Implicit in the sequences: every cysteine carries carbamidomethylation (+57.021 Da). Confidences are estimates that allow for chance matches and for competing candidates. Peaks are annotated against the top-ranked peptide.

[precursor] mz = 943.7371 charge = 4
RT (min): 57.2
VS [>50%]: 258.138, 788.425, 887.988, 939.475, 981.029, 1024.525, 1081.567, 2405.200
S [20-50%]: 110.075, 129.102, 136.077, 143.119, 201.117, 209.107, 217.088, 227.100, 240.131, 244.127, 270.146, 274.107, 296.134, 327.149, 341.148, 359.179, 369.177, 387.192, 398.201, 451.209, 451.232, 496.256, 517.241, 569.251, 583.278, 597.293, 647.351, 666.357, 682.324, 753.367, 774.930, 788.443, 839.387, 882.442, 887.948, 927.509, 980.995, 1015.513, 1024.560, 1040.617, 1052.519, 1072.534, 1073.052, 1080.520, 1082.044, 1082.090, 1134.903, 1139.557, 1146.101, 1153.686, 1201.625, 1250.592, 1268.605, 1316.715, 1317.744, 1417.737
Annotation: 136.077 (Imm-Y) | 143.119 (a2) | 227.100 (int EP) | 240.131 (b3-18) | 244.127 (int DK) | 296.134 (int SAH) | 341.148 (int PEN) | 666.357 (b7) | 774.930 (y12^2+) | 788.443 (y6) | 882.442 (b9) | 887.988 (y14^2+) | 927.509 (y7-17) | 939.475 (prec-17^4+) | 981.029 (y16^2+) | 1015.513 (y17-18^2+) | 1024.525 (y17^2+) | 1040.617 (y8-17) | 1052.519 (b11) | 1072.534 (y18-18^2+) | 1073.052 (y18-17^2+) | 1081.567 (y18^2+) | 1139.557 (b12) | 1153.686 (y9-17) | 1250.592 (b13-18) | 1268.605 (b13) | 2405.200 (y20)
Match: GLSLSAHSEGLSEVDKNSGEPENTYILRPIFQQR, very likely, 90%
Monoisotopic mass: 3770.8864 Da | Explained intensity: 48% | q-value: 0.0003 | Order taken from the database: G1-H7, S8-E9, G10-L11, D15-K16, G19-E20, P21-E22, N23-R28, P29-R34

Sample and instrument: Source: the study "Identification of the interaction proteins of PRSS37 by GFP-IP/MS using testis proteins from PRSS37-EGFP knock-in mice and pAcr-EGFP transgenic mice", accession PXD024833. The material is from Mus musculus. Testis lysates immunoprecipitated with anti-GFP mAb magnetic beads; SDS elution, TCA precipitation, reduction/alkylation, trypsin digestion; nanoLC C18 90 min gradient on TripleTOF 5600, IDA mode. Recorded for this sample: material: testis; genotype: PRSS37-EGFP knock-in heterozygous; extract: anti-GFP immunoprecipitation. Proteolytic enzyme: trypsin. The measurements were made on TripleTOF 5600.